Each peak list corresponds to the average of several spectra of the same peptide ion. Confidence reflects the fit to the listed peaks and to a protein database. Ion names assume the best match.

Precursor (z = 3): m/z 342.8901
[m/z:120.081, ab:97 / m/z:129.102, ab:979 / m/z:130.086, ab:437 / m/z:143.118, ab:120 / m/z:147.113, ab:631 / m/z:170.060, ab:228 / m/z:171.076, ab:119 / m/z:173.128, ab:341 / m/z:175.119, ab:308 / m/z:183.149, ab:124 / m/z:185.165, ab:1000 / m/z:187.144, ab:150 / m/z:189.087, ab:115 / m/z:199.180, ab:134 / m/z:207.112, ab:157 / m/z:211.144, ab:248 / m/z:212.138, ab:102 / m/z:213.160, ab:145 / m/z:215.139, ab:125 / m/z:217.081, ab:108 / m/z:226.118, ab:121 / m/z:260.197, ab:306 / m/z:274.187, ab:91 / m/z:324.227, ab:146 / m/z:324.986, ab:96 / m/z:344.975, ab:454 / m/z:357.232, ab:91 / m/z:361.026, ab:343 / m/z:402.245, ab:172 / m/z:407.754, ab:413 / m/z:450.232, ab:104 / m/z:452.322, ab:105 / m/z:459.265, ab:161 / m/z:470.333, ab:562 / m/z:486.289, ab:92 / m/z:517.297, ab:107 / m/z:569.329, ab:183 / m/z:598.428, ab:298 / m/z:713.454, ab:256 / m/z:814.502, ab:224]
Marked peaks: {"y1-H2O+": 129.102, "y1-NH3+": 130.086, "y1+": 147.113, "internal PI-CO": 183.149, "a2+": 185.165, "y3++": 187.144, "internal TD-CO": 189.087, "internal PI": 211.144, "b2+": 213.160, "internal IT": 215.139, "internal TD": 217.081, "y2+": 260.197, "internal PII": 324.227, "y6++": 357.232, "y7++": 407.754, "y4-H2O+": 452.322, "y4+": 470.333, "y5+": 598.428, "y6+": 713.454, "y7+": 814.502}
Sequence: VITDKPIIK
Posterior probability: 99%
Backbone bonds with an ion: 7 of 8; Source protein: Hydrogenase-1 small chain (hyaA, P69739); Organism: Escherichia coli; Order not shown by the fragments: V1-I2

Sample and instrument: In terms of species, the sample is from Escherichia coli. Fragmentation | HCD.